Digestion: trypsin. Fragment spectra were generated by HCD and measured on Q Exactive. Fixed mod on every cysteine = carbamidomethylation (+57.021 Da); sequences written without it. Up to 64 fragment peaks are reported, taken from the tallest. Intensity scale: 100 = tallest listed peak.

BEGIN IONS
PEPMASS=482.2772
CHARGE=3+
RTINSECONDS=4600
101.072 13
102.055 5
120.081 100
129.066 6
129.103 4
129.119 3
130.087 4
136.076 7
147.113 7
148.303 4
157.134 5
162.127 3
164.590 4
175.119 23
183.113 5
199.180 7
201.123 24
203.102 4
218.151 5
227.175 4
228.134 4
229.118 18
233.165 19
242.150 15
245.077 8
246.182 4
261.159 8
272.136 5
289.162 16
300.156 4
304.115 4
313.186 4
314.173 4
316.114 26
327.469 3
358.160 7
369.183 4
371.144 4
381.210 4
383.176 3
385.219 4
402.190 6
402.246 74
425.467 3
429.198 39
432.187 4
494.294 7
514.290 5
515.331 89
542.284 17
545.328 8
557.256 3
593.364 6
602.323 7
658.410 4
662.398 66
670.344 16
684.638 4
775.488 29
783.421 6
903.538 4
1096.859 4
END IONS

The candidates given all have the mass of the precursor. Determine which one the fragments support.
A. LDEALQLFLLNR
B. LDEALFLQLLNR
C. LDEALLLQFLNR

A. b and y ions matched: 13 for A, 9 for B and 8 for C.

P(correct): 0.99
What each peak is: 175.119 y1; 289.162 y2; 402.246 y3; 515.331 y4; 662.398 y5; 775.488 y6; 903.538 y7; 229.118 b2; 358.160 b3; 429.198 b4; 542.284 b5; 670.344 b6; 783.421 b7; 272.136 y2-NH3; 385.219 y3-NH3; 201.123 a2; 514.290 a5; 199.180 int LL-CO; 227.175 int LL; 228.134 int LN; 233.165 int LF-CO; 242.150 int LQ; 245.077 int DE; 261.159 int LF; 313.186 int ALQ; 314.173 int EAL; 316.114 int DEA; 101.072 imm Q; 102.055 imm E; 120.081 imm F